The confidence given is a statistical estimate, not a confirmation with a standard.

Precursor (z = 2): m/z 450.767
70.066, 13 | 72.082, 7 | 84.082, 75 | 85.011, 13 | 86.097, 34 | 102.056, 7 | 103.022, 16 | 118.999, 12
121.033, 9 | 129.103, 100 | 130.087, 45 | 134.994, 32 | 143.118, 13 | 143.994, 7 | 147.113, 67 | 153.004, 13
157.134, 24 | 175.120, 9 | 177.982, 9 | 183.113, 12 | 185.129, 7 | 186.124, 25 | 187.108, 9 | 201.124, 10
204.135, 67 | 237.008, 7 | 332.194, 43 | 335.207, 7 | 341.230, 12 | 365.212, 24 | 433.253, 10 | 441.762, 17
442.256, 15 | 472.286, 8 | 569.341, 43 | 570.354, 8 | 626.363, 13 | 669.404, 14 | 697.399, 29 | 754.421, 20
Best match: AIRIDGAGK, 99%
Modifications: none
Theoretical neutral mass: 899.5189 Da
Intensity explained: 73%
Backbone bonds with an ion: 6 of 8
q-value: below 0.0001
Source protein: Torsin-1A-interacting protein 1 (Tor1aip1, Q921T2)
Location: 453-461
Order not fixed by the main ion series: A1-I2, I4-D5
Peak annotations: 84.082: imm K-NH3; 86.097: imm L/I; 129.103: y1-H2O; 130.087: y1-NH3; 147.113: y1; 157.134: a2; 185.129: b2; 186.124: y2-H2O; 187.108: y2-NH3; 204.135: y2; 332.194: y4; 341.230: b3; 441.762: precursor-H2O²⁺; 442.256: precursor-NH3²⁺; 569.341: b5; 626.363: b6; 669.404: a7; 697.399: b7; 754.421: b8

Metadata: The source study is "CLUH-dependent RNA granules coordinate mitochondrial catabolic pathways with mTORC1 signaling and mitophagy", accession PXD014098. Derived from Mus musculus. Sample details: material: primary hepatocytes; genotype: liver-specific Cluh knockout. Enzyme: trypsin. Data were collected with HCD fragmentation on Q Exactive.